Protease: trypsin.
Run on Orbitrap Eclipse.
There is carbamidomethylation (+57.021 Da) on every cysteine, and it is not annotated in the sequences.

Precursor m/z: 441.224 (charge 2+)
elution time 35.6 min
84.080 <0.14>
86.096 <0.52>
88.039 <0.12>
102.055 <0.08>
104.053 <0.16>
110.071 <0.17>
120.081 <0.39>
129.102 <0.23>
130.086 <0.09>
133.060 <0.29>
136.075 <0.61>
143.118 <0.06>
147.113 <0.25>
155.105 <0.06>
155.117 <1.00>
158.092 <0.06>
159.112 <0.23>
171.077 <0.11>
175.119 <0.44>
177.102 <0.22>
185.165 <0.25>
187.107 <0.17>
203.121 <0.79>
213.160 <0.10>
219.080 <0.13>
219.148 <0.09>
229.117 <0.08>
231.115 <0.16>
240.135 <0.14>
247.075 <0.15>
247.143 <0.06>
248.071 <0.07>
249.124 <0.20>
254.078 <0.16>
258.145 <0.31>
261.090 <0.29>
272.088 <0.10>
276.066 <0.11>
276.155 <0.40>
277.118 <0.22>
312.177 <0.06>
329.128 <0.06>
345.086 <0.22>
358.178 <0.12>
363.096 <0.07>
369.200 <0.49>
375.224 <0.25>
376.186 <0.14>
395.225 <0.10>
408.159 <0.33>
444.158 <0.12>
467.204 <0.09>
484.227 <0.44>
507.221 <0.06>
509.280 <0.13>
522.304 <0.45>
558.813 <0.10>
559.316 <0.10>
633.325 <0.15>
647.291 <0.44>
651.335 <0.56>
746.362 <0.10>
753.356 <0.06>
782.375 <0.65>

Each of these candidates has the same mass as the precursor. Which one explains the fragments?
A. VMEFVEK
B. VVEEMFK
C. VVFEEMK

Option A: VMEFVEK. In terms of matched b and y ions, the counts are 6 for A, 2 for B and 2 for C.

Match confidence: 99%
Labelled peaks:
203.121: a2
782.375: y6
651.335: y5
276.155: y2
120.081: imm(F)
408.159: internal MEF
258.145: y2-H2O
375.224: y3
147.113: y1
129.102: y1-H2O
104.053: imm(M)
231.115: b2
633.325: y5-H2O
84.080: imm(K-NH3)
376.186: internal EFV
358.178: internal EFV-H2O
130.086: y1-NH3
102.055: imm(E)